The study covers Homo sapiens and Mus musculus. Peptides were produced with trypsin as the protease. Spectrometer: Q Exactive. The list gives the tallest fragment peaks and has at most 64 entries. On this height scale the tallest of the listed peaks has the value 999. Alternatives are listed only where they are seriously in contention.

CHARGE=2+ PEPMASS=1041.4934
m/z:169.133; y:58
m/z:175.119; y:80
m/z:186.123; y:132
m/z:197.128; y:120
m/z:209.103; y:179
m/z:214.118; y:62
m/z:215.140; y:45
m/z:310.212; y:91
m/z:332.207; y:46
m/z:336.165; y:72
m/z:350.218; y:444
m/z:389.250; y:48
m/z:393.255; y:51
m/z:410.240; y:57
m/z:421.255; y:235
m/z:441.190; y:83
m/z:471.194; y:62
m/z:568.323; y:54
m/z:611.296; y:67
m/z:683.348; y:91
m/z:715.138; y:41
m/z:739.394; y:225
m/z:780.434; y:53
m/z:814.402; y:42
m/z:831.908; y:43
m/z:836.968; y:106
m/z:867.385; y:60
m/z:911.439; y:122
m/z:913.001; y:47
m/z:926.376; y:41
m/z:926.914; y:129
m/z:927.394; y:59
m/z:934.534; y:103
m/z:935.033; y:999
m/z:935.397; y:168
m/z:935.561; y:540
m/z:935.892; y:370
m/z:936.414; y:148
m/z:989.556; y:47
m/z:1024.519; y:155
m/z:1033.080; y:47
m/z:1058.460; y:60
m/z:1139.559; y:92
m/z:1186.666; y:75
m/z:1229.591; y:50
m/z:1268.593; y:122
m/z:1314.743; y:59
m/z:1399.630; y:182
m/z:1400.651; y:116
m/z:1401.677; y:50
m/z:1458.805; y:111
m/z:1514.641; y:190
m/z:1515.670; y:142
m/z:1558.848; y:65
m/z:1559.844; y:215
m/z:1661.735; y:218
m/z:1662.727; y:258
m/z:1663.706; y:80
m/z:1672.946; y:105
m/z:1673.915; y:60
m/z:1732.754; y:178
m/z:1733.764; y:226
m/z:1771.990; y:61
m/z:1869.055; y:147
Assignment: IVHAFDMEDLGDKAVYCR
Estimated probability: 99%
Other possibilities: none
Mods: none; Chemical formula: C91H140N24O28S2; Precursor mass error: +0.6 ppm; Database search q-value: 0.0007; Taxon: Homo sapiens; Precursor neutral mass: 2080.972 Da; Order not fixed by the main ion series: I1-H3, G11-D12, A14-V15, Y16-C17
Fragment ions:
m/z:169.133; y:58; ann:?
m/z:175.119; y:80; ann:y1
m/z:186.123; y:132; ann:?
m/z:197.128; y:120; ann:?
m/z:209.103; y:179; ann:?
m/z:214.118; y:62; ann:?
m/z:215.140; y:45; ann:?
m/z:310.212; y:91; ann:?
m/z:332.207; y:46; ann:b3-H2O
m/z:336.165; y:72; ann:?
m/z:350.218; y:444; ann:b3
m/z:389.250; y:48; ann:?
m/z:393.255; y:51; ann:?
m/z:410.240; y:57; ann:?
m/z:421.255; y:235; ann:b4
m/z:441.190; y:83; ann:y3
m/z:471.194; y:62; ann:?
m/z:568.323; y:54; ann:b5
m/z:611.296; y:67; ann:y5
m/z:683.348; y:91; ann:b6
m/z:715.138; y:41; ann:?
m/z:739.394; y:225; ann:y6
m/z:780.434; y:53; ann:?
m/z:814.402; y:42; ann:b7
m/z:831.908; y:43; ann:?
m/z:836.968; y:106; ann:?
m/z:867.385; y:60; ann:?
m/z:911.439; y:122; ann:y8
m/z:913.001; y:47; ann:?
m/z:926.376; y:41; ann:?
m/z:926.914; y:129; ann:y16-NH3(2+)
m/z:927.394; y:59; ann:?
m/z:934.534; y:103; ann:?
m/z:935.033; y:999; ann:?
m/z:935.397; y:168; ann:?
m/z:935.561; y:540; ann:?
m/z:935.892; y:370; ann:?
m/z:936.414; y:148; ann:?
m/z:989.556; y:47; ann:?
m/z:1024.519; y:155; ann:y9
m/z:1033.080; y:47; ann:?
m/z:1058.460; y:60; ann:b9
m/z:1139.559; y:92; ann:y10
m/z:1186.666; y:75; ann:?
m/z:1229.591; y:50; ann:?
m/z:1268.593; y:122; ann:y11
m/z:1314.743; y:59; ann:?
m/z:1399.630; y:182; ann:y12
m/z:1400.651; y:116; ann:?
m/z:1401.677; y:50; ann:?
m/z:1458.805; y:111; ann:?
m/z:1514.641; y:190; ann:y13
m/z:1515.670; y:142; ann:?
m/z:1558.848; y:65; ann:?
m/z:1559.844; y:215; ann:?
m/z:1661.735; y:218; ann:y14
m/z:1662.727; y:258; ann:y14 iso1
m/z:1663.706; y:80; ann:?
m/z:1672.946; y:105; ann:?
m/z:1673.915; y:60; ann:?
m/z:1732.754; y:178; ann:y15
m/z:1733.764; y:226; ann:y15 iso1
m/z:1771.990; y:61; ann:?
m/z:1869.055; y:147; ann:?